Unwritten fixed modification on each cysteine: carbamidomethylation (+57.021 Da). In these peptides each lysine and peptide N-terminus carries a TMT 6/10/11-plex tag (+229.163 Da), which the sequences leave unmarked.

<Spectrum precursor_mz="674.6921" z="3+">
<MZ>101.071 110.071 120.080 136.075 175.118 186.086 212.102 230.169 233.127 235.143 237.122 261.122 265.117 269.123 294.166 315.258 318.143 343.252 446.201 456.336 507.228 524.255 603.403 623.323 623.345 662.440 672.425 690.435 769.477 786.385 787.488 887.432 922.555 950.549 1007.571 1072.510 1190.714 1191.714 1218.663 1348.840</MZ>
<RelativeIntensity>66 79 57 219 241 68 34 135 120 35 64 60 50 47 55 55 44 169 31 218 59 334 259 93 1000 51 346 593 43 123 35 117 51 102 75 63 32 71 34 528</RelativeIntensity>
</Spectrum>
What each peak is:
| m/z | ion |
|---|---|
| 690.44 | b4 |
| 672.43 | b4-H2O |
| 524.26 | y4 |
| 603.40 | b3 |
| 175.12 | y1 |
| 136.08 | Y immonium |
| 456.34 | b2 |
| 343.25 | b1 |
| 230.17 | whole tag |
| 786.39 | y6 |
| 233.13 | int. PY-CO |
| 887.43 | y7 |
| 950.55 | b6 |
| 623.32 | y5 |
| 110.07 | H immonium |
| 1007.57 | b7 |
| 186.09 | int. GQ |
| 101.07 | Q immonium |
| 237.12 | int. TY-CO |
| 1072.51 | y9 |
| 261.12 | int. PY |
| 507.23 | y4-NH3 |
| 120.08 | F immonium |
| 294.17 | y2-H2O |
| 315.26 | a1 |
| 922.56 | a6 |
| 662.44 | a4 |
| 265.12 | int. TY |
| 318.14 | int. PYG |
| 769.48 | b5-H2O |
| 787.49 | b5 |
| 1218.66 | b9-H2O |
| 446.20 | int. PYGQ |
ID: LLFSPYGQTYVPDHR
How sure: 99%
Other contenders: none close
Mods: only the fixed ones
Calculated monoisotopic mass: 2021.0574 Da
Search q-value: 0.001
Source protein: Tudor domain-containing protein (NEMVEDRAFT_v1g248415, A7T0X8)
Residues: 621-635
Organism: Nematostella vectensis
Measured neutral mass: 2021.054 Da
Stretches of unproven order: P12-H14

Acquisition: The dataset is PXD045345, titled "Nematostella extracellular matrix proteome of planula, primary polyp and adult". The sample was prepared from Nematostella vectensis. Conditions of this sample: material: decellularized mesoglea (extracellular matrix). The digesting enzyme was trypsin. Mass spectrometer used: Q Exactive.